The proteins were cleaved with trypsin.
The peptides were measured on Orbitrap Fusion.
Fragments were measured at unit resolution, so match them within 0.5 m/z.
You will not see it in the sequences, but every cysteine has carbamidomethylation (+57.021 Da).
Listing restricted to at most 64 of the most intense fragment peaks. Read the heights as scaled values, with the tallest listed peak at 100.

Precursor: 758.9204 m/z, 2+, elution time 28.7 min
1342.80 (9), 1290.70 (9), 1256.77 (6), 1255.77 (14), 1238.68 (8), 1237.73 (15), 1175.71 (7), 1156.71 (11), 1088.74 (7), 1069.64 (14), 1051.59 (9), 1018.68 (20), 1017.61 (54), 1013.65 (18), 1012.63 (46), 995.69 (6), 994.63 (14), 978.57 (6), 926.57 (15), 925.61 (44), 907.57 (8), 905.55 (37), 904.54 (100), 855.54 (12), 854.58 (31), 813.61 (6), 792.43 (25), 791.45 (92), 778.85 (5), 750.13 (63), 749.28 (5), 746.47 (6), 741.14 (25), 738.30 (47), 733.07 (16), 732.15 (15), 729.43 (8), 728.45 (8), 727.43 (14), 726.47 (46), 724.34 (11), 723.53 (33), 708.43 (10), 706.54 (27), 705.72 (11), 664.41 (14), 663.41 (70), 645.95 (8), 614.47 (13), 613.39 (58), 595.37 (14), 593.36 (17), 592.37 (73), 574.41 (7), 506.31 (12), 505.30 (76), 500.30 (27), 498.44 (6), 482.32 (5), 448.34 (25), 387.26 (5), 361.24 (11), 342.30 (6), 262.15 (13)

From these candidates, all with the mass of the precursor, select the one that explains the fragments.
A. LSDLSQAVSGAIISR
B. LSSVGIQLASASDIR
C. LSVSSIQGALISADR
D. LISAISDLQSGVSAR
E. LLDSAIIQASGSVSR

Candidate E. Matches among the b and y ions: 4 for A, 2 for B, 6 for C, 5 for D and 24 for E.

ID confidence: secure, 99%
Fragment ions: 262.15: y2, 361.24: y3, 448.34: y4, 505.30: y5, 592.37: y6, 663.41: y7, 791.45: y8, 904.54: y9, 1017.61: y10, 1088.74: y11, 1175.71: y12, 1290.70: y13, 645.95: y13^2, 342.30: b3, 500.30: b5, 613.39: b6, 726.47: b7, 854.58: b8, 925.61: b9, 1012.63: b10, 1069.64: b11, 1156.71: b12, 1255.77: b13, 1342.80: b14, 574.41: y6-H2O, 387.26: y8-H2O^2, 482.32: b5-H2O, 595.37: b6-H2O, 708.43: b7-H2O, 907.57: b9-H2O, 994.63: b10-H2O, 1051.59: b11-H2O, 1237.73: b13-H2O, 750.13: prec-H2O^2, 506.31: y5 M+1, 593.36: y6 M+1, 614.47: b6 M+1, 664.41: y7 M+1, 727.43: b7 M+1, 792.43: y8 M+1, 855.54: b8 M+1, 905.55: y9 M+1, 926.57: b9 M+1, 1013.65: b10 M+1, 1018.68: y10 M+1, 1256.77: b13 M+1